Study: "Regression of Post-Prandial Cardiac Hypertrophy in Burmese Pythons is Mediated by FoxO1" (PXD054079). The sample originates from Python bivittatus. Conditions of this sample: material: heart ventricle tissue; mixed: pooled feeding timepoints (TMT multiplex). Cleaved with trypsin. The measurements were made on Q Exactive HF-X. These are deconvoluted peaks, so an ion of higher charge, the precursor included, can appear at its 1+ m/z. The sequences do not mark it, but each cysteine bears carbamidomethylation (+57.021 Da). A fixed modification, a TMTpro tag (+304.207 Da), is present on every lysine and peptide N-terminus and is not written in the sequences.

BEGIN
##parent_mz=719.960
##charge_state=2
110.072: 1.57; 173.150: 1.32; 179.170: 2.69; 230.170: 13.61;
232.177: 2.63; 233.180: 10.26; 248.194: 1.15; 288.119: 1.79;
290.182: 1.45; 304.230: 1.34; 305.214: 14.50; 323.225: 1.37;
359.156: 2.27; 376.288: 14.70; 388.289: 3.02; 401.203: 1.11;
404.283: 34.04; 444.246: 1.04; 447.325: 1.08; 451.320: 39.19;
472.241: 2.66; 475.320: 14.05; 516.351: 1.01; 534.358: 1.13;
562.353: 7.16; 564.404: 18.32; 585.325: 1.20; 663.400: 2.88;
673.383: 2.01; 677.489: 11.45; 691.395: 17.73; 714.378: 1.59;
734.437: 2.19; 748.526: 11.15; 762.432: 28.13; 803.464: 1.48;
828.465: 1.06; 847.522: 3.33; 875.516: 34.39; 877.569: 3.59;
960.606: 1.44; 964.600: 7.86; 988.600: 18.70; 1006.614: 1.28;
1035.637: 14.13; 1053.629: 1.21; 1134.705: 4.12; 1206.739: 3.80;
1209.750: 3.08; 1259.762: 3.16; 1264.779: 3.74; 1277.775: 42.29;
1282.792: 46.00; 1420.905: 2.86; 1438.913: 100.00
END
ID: VASEALIK
Match probability: 99%
Not ruled out: -
Modified residues: only the fixed ones
Calculated monoisotopic mass: 1437.9052 Da
Bonds covered: 7 of 7
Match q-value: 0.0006
Source protein: Periostin (POSTN, A0A9F2WF84)
Location: 297-304
Observed mass: 1437.905 Da
Peak assignments:
288.119: internal ASE
305.214: whole tag
359.156: internal ASEA
376.288: a1
401.203: internal SEAL
404.283: b1
447.325: a2
451.320: y1
475.320: b2
534.358: a3
562.353: b3
564.404: y2
663.400: a4
673.383: b4-H2O
677.489: y3
691.395: b4
734.437: a5
748.526: y4
762.432: b5
847.522: a6
875.516: b6
877.569: y5
960.606: a7
964.600: y6
988.600: b7
1035.637: y7
1438.913: prec